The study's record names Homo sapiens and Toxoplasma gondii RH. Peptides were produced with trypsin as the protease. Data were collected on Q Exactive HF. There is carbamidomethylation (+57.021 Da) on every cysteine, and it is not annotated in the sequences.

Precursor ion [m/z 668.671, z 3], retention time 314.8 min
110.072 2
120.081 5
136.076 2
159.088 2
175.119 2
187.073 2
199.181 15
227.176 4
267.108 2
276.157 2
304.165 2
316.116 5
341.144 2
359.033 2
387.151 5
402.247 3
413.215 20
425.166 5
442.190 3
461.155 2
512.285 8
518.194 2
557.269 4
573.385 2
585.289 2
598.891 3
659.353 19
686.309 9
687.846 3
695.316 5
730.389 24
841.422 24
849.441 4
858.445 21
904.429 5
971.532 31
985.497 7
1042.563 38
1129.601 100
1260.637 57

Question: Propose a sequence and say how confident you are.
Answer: IIAGEEMMSALQAFVHEK (prob. 99%)

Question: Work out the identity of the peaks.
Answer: 110.072: imm(H), 120.081: imm(F), 187.073: internal-GE, 199.181: a2, 227.176: b2, 267.108: internal-HE, 276.157: y2, 316.116: internal-GEE, 387.151: internal-AGEE, 413.215: y3, 512.285: y4, 659.353: y5, 730.389: y6, 841.422: y7-NH3, 858.445: y7, 971.532: y8, 1042.563: y9, 1129.601: y10, 1260.637: y11

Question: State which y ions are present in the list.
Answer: y2, y3, y4, y5, y6, y7, y8, y9, y10 and y11.

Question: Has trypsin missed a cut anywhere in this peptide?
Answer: No missed cleavages.